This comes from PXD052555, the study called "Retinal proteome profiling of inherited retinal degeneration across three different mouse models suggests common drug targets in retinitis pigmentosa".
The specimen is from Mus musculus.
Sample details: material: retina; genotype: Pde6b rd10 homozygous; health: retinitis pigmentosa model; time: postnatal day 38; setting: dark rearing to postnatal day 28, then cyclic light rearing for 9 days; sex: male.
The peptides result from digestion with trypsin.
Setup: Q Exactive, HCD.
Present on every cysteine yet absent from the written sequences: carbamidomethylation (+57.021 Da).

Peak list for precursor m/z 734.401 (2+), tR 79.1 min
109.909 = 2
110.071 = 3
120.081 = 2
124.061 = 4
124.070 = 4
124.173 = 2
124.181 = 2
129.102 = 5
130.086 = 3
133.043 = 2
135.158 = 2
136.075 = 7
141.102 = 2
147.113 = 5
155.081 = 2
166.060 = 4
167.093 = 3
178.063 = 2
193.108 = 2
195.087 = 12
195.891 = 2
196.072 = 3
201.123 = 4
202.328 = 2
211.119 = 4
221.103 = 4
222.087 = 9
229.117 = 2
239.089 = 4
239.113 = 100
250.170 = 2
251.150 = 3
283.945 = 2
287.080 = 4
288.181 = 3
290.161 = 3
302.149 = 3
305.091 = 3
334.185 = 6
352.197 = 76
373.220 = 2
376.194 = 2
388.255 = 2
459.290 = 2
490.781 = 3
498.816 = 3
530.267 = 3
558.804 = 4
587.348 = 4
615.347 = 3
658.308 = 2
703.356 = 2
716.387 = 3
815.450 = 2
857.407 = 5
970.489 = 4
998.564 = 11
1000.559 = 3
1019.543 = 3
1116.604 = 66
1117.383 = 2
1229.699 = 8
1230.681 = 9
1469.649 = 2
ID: THLPGFVEQAGALK
Posterior probability: 0.99
Elemental formula: C67H106N18O19
Explained intensity: 70%
Protein match: Peroxiredoxin-5, mitochondrial (Prdx5, P99029)
Position in protein: 99-112
Organism: Mus musculus
Observed mass: 1466.787 Da
Residues the ladder does not order: T1-H2, G5-F6, G11-L13
Fragment annotation:
109.909 = 2 "?"
110.071 = 3 "immonium H"
120.081 = 2 "immonium F"
124.061 = 4 "?"
124.070 = 4 "?"
124.173 = 2 "?"
124.181 = 2 "?"
129.102 = 5 "y1-H2O+"
130.086 = 3 "y1-NH3+"
133.043 = 2 "?"
135.158 = 2 "?"
136.075 = 7 "?"
141.102 = 2 "?"
147.113 = 5 "y1+"
155.081 = 2 "internal PG"
166.060 = 4 "?"
167.093 = 3 "?"
178.063 = 2 "?"
193.108 = 2 "?"
195.087 = 12 "?"
195.891 = 2 "?"
196.072 = 3 "?"
201.123 = 4 "internal VE-CO"
202.328 = 2 "?"
211.119 = 4 "a2+"
221.103 = 4 "b2-H2O+"
222.087 = 9 "?"
229.117 = 2 "internal VE"
239.089 = 4 "?"
239.113 = 100 "b2+"
250.170 = 2 "?"
251.150 = 3 "internal HL"
283.945 = 2 "?"
287.080 = 4 "?"
288.181 = 3 "?"
290.161 = 3 "?"
302.149 = 3 "internal PGF"
305.091 = 3 "?"
334.185 = 6 "b3-H2O+"
352.197 = 76 "b3+"
373.220 = 2 "?"
376.194 = 2 "?"
388.255 = 2 "y4+"
459.290 = 2 "y5+"
490.781 = 3 "?"
498.816 = 3 "?"
530.267 = 3 "?"
558.804 = 4 "y11++"
587.348 = 4 "y6+"
615.347 = 3 "y12++"
658.308 = 2 "?"
703.356 = 2 "?"
716.387 = 3 "y7+"
815.450 = 2 "y8+"
857.407 = 5 "?"
970.489 = 4 "?"
998.564 = 11 "?"
1000.559 = 3 "?"
1019.543 = 3 "y10+"
1116.604 = 66 "y11+"
1117.383 = 2 "?"
1229.699 = 8 "y12+"
1230.681 = 9 "?"
1469.649 = 2 "?"